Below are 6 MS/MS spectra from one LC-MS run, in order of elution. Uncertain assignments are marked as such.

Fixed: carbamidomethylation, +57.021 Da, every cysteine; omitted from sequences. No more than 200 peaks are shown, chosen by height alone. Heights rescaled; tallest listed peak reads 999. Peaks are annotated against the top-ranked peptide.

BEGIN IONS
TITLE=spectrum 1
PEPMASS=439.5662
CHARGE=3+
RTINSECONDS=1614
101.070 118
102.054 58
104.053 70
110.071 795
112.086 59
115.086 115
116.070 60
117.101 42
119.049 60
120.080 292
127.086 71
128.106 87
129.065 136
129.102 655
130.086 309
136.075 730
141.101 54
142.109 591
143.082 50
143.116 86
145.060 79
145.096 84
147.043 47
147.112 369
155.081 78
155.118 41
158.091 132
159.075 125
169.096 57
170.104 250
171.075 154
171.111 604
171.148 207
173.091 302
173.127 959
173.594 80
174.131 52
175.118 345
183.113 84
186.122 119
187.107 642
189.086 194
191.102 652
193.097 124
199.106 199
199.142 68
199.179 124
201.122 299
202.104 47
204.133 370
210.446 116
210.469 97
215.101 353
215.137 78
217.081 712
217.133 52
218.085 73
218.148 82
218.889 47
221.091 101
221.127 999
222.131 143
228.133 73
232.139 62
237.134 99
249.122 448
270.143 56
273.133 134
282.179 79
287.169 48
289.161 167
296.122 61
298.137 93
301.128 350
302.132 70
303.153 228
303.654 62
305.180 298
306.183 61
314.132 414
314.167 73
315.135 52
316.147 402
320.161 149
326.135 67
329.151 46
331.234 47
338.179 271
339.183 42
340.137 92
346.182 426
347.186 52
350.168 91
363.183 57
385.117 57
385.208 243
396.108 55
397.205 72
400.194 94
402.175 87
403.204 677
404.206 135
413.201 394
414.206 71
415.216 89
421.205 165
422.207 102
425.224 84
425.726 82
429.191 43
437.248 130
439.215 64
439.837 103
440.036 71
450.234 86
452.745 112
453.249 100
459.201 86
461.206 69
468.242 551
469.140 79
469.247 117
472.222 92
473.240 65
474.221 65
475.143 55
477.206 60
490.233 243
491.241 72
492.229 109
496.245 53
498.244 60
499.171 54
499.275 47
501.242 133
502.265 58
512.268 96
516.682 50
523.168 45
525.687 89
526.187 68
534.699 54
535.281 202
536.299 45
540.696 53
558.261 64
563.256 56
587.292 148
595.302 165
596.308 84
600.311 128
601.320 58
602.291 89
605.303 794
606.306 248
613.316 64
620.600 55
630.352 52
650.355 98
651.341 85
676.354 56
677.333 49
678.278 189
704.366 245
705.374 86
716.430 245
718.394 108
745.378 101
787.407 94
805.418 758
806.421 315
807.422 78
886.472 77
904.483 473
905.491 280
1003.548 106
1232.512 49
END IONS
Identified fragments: 110.071 is imm(H), 129.102 is y1-H2O, 130.086 is y1-NH3, 136.075 is imm(Y), 147.112 is y1, 171.111 is a2, 186.122 is y2-H2O, 187.107 is y2-NH3, 199.106 is b2, 204.133 is y2, 287.169 is y3-H2O, 296.122 is b3-H2O, 298.137 is int. TDV-H2O, 303.153 is y5^2, 303.654 is y5^2+i, 305.180 is y3, 306.183 is y3+i, 314.132 is b3, 314.167 is int. DVV, 315.135 is b3+i, 316.147 is int. TDV, 338.179 is int. TVH, 339.183 is int. TVH+i, 385.208 is a4, 400.194 is int. VHY, 402.175 is int. HYT, 413.201 is b4, 414.206 is b4+i, 415.216 is int. TDVV, 425.224 is b8^2, 425.726 is b8^2+i, 437.248 is int. VTVH, 450.234 is y4-H2O, 452.745 is y8^2, 453.249 is y8^2+i, 468.242 is y4, 469.247 is y4+i, 501.242 is int. TVHY, 512.268 is b5, 587.292 is y5-H2O, 595.302 is b6-H2O, 596.308 is b6-H2O+i, 605.303 is y5, 606.306 is y5+i, 613.316 is b6, 704.366 is y6, 705.374 is y6+i, 787.407 is y7-H2O, 805.418 is y7, 806.421 is y7+i, 807.422 is y7+2i, 886.472 is y8-H2O, 904.483 is y8, 905.491 is y8+i, 1003.548 is y9
Likeliest peptide: PTDVVTVHYTGK
Certainty: secure, 99%
Other contenders: none
Modified residues: none | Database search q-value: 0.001 | Measured neutral mass: 1315.677 Da

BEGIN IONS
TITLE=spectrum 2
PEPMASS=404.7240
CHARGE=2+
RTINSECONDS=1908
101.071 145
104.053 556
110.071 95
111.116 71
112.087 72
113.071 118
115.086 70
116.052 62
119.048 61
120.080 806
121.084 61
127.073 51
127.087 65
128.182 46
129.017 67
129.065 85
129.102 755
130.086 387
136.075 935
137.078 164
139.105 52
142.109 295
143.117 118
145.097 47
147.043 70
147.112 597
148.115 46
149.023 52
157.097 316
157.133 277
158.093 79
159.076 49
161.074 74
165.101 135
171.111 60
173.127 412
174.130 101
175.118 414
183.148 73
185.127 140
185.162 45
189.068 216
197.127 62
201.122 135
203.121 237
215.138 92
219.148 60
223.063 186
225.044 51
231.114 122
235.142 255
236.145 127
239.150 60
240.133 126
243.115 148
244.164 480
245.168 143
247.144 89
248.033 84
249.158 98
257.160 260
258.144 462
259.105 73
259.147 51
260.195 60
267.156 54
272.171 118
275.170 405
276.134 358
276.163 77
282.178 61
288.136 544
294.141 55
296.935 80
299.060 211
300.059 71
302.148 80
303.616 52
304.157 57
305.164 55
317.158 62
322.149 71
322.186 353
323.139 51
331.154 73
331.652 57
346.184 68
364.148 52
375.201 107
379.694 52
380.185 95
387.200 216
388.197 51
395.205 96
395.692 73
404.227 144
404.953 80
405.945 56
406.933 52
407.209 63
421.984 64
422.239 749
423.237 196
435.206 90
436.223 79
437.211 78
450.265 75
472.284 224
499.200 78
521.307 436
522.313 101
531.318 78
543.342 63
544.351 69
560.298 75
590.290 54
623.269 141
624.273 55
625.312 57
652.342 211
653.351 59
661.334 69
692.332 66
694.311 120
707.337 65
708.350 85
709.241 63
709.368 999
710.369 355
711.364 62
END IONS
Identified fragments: 101.071 is imm(Q), 104.053 is imm(M), 120.080 is imm(F), 121.084 is imm(F)+i, 129.102 is a2, 130.086 is y1-NH3, 147.112 is y1, 148.115 is y1+i, 157.097 is b2, 161.074 is int. GM-CO, 189.068 is int. GM, 203.121 is int. MV-CO, 219.148 is int. VF-CO, 231.114 is int. MV, 247.144 is int. VF, 257.160 is y2-H2O, 258.144 is y2-NH3, 259.147 is y2-NH3+i, 275.170 is y2, 276.134 is int. FQ, 288.136 is b3, 375.201 is int. VFQ, 387.200 is b4, 404.227 is y3-H2O, 422.239 is y3, 435.206 is int. GMVF, 521.307 is y4, 522.313 is y4+i, 652.342 is y5, 653.351 is y5+i, 709.368 is y6, 710.369 is y6+i
Likeliest peptide: VGMVFQK
Certainty: secure, 99%
Other contenders: none
Modified residues: none | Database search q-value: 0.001 | Measured neutral mass: 807.433 Da

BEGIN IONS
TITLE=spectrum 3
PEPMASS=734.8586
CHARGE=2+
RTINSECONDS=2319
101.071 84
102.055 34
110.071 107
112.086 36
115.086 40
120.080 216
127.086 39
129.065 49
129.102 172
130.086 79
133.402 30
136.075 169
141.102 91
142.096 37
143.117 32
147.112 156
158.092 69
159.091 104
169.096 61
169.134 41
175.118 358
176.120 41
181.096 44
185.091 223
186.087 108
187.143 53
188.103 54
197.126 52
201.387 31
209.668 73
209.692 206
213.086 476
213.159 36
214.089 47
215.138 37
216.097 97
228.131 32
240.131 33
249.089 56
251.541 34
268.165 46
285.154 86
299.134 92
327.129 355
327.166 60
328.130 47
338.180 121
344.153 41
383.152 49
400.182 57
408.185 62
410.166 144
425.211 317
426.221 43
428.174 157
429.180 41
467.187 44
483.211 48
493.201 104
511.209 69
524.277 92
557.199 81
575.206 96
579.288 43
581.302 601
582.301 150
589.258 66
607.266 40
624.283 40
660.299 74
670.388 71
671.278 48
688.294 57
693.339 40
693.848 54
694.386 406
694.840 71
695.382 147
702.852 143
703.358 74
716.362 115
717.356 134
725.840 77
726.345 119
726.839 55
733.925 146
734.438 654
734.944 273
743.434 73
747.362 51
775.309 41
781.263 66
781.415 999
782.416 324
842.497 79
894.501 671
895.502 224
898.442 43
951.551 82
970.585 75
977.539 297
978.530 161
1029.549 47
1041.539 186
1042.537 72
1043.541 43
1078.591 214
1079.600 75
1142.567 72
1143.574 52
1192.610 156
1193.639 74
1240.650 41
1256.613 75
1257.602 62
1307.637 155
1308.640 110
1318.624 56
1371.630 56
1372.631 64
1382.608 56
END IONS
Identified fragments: 112.086 is imm(R-NH3), 136.075 is imm(Y), 158.092 is y1-NH3, 175.118 is y1, 176.120 is y1+i, 185.091 is a2, 188.103 is int. NT-CO, 213.086 is b2, 214.089 is b2+i, 216.097 is int. NT, 249.089 is int. TM[+15.9949], 299.134 is a3, 327.129 is b3, 328.130 is b3+i, 338.180 is y2, 400.182 is a4, 408.185 is y3-NH3, 410.166 is b4-H2O, 425.211 is y3, 428.174 is b4, 429.180 is b4+i, 511.209 is b5-CH4SO, 524.277 is y4, 557.199 is b5-H2O, 575.206 is b5, 581.302 is y5, 582.301 is y5+i, 660.299 is a6, 671.278 is b6-NH3, 688.294 is b6, 694.386 is y6, 702.852 is p-CH4SO^2, 703.358 is p-CH4SO^2+i, 725.840 is p-H2O^2, 726.345 is p-NH3^2, 781.415 is y7, 782.416 is y7+i, 894.501 is y8, 895.502 is y8+i, 977.539 is y9-CH4SO, 1041.539 is y9, 1042.537 is y9+i, 1043.541 is y9+2i, 1142.567 is y10, 1143.574 is y10+i, 1256.613 is y11, 1371.630 is y12, 1372.631 is y12+i
Likeliest peptide: PDNTM[+15.9949]LSLGVSYR
Certainty: secure, 99%
Other contenders: none
Modified residues: oxidation on M5 | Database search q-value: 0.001 | Measured neutral mass: 1467.703 Da

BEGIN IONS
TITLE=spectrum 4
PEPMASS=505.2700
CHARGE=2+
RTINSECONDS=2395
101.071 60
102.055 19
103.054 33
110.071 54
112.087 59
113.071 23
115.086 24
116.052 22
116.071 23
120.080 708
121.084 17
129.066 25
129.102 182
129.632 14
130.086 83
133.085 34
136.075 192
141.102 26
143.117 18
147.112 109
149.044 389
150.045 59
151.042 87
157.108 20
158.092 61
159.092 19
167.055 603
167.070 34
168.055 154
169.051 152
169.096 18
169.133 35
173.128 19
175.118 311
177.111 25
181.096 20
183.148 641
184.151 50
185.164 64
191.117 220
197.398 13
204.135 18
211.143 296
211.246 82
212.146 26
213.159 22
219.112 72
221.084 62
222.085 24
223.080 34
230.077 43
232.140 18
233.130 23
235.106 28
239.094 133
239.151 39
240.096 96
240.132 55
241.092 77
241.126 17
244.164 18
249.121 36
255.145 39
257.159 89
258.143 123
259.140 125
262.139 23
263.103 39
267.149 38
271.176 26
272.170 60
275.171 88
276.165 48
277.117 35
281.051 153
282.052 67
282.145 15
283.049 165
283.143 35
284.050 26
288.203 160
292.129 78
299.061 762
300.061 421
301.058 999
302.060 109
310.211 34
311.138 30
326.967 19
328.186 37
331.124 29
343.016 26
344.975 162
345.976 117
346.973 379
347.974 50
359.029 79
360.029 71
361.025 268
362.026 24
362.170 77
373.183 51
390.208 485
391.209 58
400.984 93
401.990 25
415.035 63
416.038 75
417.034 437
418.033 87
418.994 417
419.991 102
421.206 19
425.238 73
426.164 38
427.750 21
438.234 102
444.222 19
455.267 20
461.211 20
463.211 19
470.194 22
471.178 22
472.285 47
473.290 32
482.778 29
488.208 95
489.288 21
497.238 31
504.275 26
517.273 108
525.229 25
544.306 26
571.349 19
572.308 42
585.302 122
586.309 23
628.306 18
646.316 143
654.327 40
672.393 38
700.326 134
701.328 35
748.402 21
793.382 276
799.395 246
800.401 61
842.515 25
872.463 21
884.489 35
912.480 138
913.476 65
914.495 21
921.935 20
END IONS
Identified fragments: 101.071 is imm(Q), 120.080 is imm(F), 121.084 is imm(F)+i, 129.102 is y1-H2O, 130.086 is y1-NH3, 136.075 is imm(Y), 147.112 is y1, 183.148 is a2, 184.151 is a2+i, 211.143 is b2, 212.146 is b2+i, 257.159 is y2-H2O, 258.143 is y2-NH3, 275.171 is y2, 310.211 is b3, 328.186 is int. LVD, 362.170 is int. VDF, 421.206 is y3-NH3, 425.238 is b4, 426.164 is int. DFY, 438.234 is y3, 572.308 is b5, 585.302 is y4, 586.309 is y4+i, 700.326 is y5, 701.328 is y5+i, 799.395 is y6, 800.401 is y6+i, 912.480 is y7, 913.476 is y7+i
Likeliest peptide: PLVDFYQK
Certainty: secure, 99%
Other contenders: none
Modified residues: none | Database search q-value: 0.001 | Measured neutral mass: 1008.525 Da

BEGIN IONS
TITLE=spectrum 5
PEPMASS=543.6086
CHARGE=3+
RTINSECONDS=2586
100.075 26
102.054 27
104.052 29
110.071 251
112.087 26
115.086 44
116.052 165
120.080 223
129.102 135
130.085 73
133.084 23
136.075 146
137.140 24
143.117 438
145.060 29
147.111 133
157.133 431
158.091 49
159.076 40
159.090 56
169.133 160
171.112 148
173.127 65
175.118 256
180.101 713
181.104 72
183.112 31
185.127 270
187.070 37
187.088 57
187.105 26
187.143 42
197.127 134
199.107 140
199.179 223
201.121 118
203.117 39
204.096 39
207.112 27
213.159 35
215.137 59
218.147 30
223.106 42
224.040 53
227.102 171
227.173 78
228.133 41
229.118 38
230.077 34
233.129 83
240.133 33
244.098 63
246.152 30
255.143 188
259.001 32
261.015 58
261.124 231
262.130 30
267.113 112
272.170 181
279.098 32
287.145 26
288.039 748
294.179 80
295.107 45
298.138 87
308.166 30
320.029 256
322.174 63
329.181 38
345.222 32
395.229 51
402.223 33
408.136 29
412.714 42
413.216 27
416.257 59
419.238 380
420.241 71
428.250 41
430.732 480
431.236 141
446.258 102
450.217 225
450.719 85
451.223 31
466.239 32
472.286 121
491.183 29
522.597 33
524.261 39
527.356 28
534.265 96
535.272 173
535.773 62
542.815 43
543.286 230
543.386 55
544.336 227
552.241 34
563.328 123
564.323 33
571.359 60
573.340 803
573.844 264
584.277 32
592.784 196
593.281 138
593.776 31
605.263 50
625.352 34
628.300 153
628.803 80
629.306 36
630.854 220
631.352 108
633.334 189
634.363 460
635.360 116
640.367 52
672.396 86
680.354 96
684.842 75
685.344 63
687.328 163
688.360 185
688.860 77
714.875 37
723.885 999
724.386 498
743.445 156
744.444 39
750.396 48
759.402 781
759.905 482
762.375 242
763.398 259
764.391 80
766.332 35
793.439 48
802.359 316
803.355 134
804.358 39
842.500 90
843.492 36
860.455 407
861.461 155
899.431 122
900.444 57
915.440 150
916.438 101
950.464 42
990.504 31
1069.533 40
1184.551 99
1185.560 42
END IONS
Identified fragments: 102.054 is imm(E), 104.052 is imm(M), 110.071 is imm(H), 112.087 is imm(R-NH3), 120.080 is imm(F), 158.091 is y1-NH3, 175.118 is y1, 197.127 is b2-CH4SO, 233.129 is a2, 255.143 is y2-NH3, 261.124 is b2, 262.130 is b2+i, 272.170 is y2, 308.166 is y5-H2O^2, 419.238 is y3, 420.241 is y3+i, 450.217 is y7^2, 450.719 is y7^2+i, 451.223 is y7^2+2i, 534.265 is y4, 535.272 is y9^2, 535.773 is y9^2+i, 584.277 is y10-NH3^2, 592.784 is y10^2, 593.281 is y10^2+i, 628.300 is y11^2, 628.803 is y11^2+i, 629.306 is y11^2+2i, 633.334 is y5, 684.842 is y12^2, 685.344 is y12^2+i, 762.375 is y6, 899.431 is y7, 1069.533 is y9, 1184.551 is y10, 1185.560 is y10+i
Likeliest peptide: LM[+15.9949]LAN[+0.9840]GLHEVDFPR
Certainty: secure, 99%
Other contenders: none
Modified residues: oxidation on M2 and deamidation on N5 | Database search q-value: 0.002 | Measured neutral mass: 1627.804 Da

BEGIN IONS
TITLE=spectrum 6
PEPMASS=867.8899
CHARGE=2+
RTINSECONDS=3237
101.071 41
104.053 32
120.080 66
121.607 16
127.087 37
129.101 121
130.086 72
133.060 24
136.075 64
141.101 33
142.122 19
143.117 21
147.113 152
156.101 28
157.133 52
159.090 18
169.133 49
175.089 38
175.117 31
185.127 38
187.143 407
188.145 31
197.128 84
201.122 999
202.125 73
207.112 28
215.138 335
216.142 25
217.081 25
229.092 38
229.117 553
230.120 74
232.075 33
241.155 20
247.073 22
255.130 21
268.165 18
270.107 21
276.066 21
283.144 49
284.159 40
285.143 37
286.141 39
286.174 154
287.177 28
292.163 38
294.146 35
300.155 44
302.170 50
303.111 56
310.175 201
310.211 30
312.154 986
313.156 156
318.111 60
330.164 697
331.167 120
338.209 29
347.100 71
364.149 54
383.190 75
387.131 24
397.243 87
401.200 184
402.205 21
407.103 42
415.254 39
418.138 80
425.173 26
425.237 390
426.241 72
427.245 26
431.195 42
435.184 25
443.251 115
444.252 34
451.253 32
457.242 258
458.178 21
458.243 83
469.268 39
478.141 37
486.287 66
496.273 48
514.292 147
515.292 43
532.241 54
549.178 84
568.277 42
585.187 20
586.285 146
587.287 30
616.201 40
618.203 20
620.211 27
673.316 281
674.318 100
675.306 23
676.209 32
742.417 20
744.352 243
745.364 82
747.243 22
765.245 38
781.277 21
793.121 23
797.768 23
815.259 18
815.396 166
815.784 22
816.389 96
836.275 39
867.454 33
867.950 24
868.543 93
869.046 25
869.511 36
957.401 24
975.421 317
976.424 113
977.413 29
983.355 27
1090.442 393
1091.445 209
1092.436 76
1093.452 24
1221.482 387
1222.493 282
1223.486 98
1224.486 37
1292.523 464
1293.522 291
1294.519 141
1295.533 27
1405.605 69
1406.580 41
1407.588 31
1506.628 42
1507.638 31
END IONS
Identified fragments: no assignments
Likeliest peptide: no reliable match
Measured neutral mass: 1733.765 Da

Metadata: Proteins were digested with trypsin. Spectrometer: Q Exactive HF-X.